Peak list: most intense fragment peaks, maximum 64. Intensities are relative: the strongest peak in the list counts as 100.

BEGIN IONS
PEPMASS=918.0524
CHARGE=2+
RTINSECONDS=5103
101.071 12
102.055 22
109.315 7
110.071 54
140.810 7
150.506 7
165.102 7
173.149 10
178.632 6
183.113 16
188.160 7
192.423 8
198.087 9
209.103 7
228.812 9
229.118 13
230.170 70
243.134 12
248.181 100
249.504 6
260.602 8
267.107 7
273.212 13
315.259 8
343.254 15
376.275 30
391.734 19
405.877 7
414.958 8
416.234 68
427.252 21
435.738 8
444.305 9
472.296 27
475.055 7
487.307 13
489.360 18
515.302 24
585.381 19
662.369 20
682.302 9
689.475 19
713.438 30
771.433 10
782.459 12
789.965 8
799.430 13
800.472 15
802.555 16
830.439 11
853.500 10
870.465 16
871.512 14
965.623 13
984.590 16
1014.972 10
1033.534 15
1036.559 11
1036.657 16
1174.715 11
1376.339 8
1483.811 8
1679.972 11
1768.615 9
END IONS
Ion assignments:
mz,ion
230.170,whole tag
416.234,b2+
110.071,imm. H
376.275,y1+
515.302,b3+
662.369,b4+
689.475,y4+
489.360,y2+
870.465,b6+
802.555,y5+
1036.657,y7+
1033.534,b7+
273.212,a1+
799.430,b5+
965.623,y6+
487.307,a3+
771.433,a5+
435.738,b6++
Peptide candidates:
1) [TMT6plex]-ADVFHAYLSLLK[TMT6plex] - strong
Error: +7.8 ppm; Intensity explained: 42%; Bonds covered: 9 of 11; Protein match: Cullin associated and neddylation dissociated 1 (CAND1, G1SN14); Organism: Oryctolagus cuniculus; Order not shown by the fragments: A1-D2, S9-L10

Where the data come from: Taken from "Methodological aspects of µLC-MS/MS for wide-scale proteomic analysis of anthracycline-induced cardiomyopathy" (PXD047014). Material from Oryctolagus cuniculus was analysed. The sample: strain: New Zealand White; material: left ventricular myocardium; tmt channels: daunorubicin-treated and saline control, 3 animals each. Proteins were subjected to digestion with trypsin. MS/MS on Q Exactive, fragmentation by HCD.